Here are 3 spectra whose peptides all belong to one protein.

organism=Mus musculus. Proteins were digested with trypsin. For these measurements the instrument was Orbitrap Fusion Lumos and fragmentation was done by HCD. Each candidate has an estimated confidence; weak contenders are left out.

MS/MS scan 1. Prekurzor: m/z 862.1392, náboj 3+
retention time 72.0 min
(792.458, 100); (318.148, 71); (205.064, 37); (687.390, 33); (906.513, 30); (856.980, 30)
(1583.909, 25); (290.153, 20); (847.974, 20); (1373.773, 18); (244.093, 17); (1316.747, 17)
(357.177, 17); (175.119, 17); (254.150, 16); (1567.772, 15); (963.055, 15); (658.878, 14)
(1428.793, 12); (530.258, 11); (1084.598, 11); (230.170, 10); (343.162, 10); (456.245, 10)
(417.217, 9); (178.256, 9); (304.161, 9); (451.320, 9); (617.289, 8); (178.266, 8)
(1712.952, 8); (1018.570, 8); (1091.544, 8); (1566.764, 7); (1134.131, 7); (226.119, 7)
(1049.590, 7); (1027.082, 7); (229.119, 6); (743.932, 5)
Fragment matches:
| m/z | ion |
|---|---|
| 175.119 | y1 |
| 205.064 | b2 |
| 229.119 | int(VE) |
| 244.093 | int(DQ) |
| 254.150 | b3-CH4SO |
| 290.153 | a3 |
| 304.161 | y2 |
| 318.148 | b3 |
| 343.162 | int(VDQ) |
| 357.177 | int(DQL) |
| 417.217 | b4 |
| 456.245 | int(LVDQ) |
| 530.258 | y4 |
| 617.289 | y5 |
| 658.878 | y9++ |
| 687.390 | y10++ |
| 743.932 | y11++ |
| 792.458 | y12++ |
| 847.974 | y13-H2O++ |
| 856.980 | y13++ |
| 906.513 | y14++ |
| 963.055 | y15++ |
| 1018.570 | y16-NH3++ |
| 1027.082 | y16++ |
| 1049.590 | y6 |
| 1084.598 | y17++ |
| 1134.131 | y18++ |
| 1316.747 | y9 |
| 1373.773 | y10 |
| 1583.909 | y12 |
| 1712.952 | y13 |
Candidate: M(+15.99)GLVDQLVEPLGPGIK(+304.21)SPEER - almost certain

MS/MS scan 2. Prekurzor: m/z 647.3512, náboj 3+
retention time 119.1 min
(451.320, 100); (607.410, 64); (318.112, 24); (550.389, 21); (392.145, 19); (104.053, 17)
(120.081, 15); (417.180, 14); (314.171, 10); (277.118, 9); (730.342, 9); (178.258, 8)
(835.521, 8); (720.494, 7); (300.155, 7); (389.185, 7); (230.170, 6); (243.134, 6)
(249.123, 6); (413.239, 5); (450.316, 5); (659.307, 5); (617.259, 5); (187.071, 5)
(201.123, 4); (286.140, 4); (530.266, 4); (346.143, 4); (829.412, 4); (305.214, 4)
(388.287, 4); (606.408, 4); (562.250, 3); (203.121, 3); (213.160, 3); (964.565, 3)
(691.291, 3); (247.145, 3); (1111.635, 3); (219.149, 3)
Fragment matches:
| m/z | ion |
|---|---|
| 104.053 | M immonium |
| 120.081 | F immonium |
| 187.071 | b2 |
| 213.160 | int(VI) |
| 219.149 | int(VF-CO) |
| 243.134 | int(IE) |
| 247.145 | int(VF) |
| 249.123 | int(FE-CO) |
| 277.118 | int(FE) |
| 286.140 | int(DLG) |
| 300.155 | int(EAV) |
| 305.214 | tag ion |
| 314.171 | int(IEA) |
| 318.112 | b3 |
| 346.143 | int(DMV) |
| 389.185 | a4 |
| 392.145 | int(FED) |
| 413.239 | int(VIEA) |
| 417.180 | b4 |
| 451.320 | y1 |
| 530.266 | b5 |
| 550.389 | y2 |
| 607.410 | y3 |
| 659.307 | b6 |
| 720.494 | y4 |
| 730.342 | b7 |
| 829.412 | b8 |
| 835.521 | y5 |
| 964.565 | y6 |
| 1111.635 | y7 |
Candidate: ADMVIEAVFEDLGVK(+304.21) - almost certain

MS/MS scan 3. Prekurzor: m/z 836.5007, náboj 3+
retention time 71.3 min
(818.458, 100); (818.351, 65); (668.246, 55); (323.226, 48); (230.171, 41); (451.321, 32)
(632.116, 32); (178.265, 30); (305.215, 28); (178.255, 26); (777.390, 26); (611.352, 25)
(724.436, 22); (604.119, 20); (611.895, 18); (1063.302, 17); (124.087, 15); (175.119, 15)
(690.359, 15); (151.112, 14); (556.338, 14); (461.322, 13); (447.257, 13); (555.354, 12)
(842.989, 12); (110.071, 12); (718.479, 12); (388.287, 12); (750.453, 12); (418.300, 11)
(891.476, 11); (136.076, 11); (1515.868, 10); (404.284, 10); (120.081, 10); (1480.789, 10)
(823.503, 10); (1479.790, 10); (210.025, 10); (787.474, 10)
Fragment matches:
| m/z | ion |
|---|---|
| 136.076 | Y immonium |
| 305.215 | tag ion |
| 451.321 | y1 |
| 461.322 | b3++ |
| 555.354 | b5++ |
| 611.352 | y2 |
| 611.895 | b6++ |
| 724.436 | y3 |
| 750.453 | b8++ |
| 823.503 | y4 |
| 842.989 | b10++ |
Candidate: (+304.21)-K(+304.21)ALMGLYNGQVLC(+57.02)K(+304.21) - highly likely

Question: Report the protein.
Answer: Trifunctional enzyme subunit alpha, mitochondrial (Hadha, Q8BMS1).

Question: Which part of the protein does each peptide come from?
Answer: MGLVDQLVEPLGPGIKSPEER (215-235), KALMGLYNGQVLCK (337-350), ADMVIEAVFEDLGVK (441-455).

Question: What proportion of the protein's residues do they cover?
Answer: Covered: 50 of 763 residues = 7%.